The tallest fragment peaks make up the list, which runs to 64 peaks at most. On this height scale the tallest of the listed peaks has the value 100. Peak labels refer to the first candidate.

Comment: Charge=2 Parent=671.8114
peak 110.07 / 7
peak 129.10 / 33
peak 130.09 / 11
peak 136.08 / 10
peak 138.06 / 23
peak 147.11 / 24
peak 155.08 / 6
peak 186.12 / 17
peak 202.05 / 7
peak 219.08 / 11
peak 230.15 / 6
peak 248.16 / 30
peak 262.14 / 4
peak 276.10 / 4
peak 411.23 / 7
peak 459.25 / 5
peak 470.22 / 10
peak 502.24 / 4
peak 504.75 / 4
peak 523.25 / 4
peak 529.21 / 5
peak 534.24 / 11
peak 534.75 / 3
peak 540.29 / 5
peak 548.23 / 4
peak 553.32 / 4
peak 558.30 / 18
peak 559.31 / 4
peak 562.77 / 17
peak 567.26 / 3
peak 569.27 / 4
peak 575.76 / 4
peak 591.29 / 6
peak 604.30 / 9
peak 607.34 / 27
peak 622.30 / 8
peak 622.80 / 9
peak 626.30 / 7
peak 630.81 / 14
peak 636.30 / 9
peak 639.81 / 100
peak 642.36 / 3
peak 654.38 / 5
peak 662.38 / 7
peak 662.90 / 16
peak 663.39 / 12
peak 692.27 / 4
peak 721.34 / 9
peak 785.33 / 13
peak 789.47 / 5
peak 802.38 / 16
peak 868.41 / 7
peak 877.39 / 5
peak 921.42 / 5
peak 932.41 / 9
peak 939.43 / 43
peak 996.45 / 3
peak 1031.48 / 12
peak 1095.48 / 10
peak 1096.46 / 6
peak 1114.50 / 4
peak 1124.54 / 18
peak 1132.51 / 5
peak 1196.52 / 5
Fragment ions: y1 +K = 147.11, y2 +T = 248.16, y3 +Y = 411.23, y4 +F = 558.30, y6 +ED = 802.38, y7 +H = 939.43, y7 2+ = 470.22, y9 +GK = 1124.54, y9 2+ = 562.77, y10 2+ +M[Oxidation] = 636.30, b2 +AM[Oxidation] = 219.08, b3 +G = 276.10, b7 = 785.33, b8 +F = 932.41, b9 +Y = 1095.48, b9 2+ = 548.23, b10 +T = 1196.52, y1-H2O = 129.10, y1-NH3 = 130.09, y2-H2O = 230.15, y4-H2O = 540.29, y7-H2O = 921.42, y10-CH4SO 2+ = 604.30, b2-CH4SO = 155.08, b5-H2O = 523.25, b7-CH4SO = 721.34, b10-CH4SO = 1132.51, precursor-CH4SO 2+ = 639.81, int(GK) = 186.12, int(HEDF) = 529.21, immonium H = 110.07, immonium Y = 136.08
Peptide call: AM[Oxidation]GKHEDFYTK - 99%
Modifications: oxidation on M2 | Elemental formula: C59H87N15O19S | Error: +4.4 ppm | Protein match: CoB--CoM heterodisulfide reductase iron-sulfur subunit A 2 (DEACI_0456, A0A8S0XUX4) | Residues: 292-302 | Order not shown by the fragments: E6-D7

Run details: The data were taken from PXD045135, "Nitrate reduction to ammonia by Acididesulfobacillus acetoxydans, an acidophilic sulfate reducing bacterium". The specimen is from Acididesulfobacillus acetoxydans. Conditions of this sample: strain: DSM 29876; material: cells; medium: anoxic basal medium with glycerol and yeast extract; time: mid-exponential phase; treatment: nitrate as electron acceptor (20 mM nitrate). Proteolysis: trypsin. Acquisition: HCD on Orbitrap Exploris 480.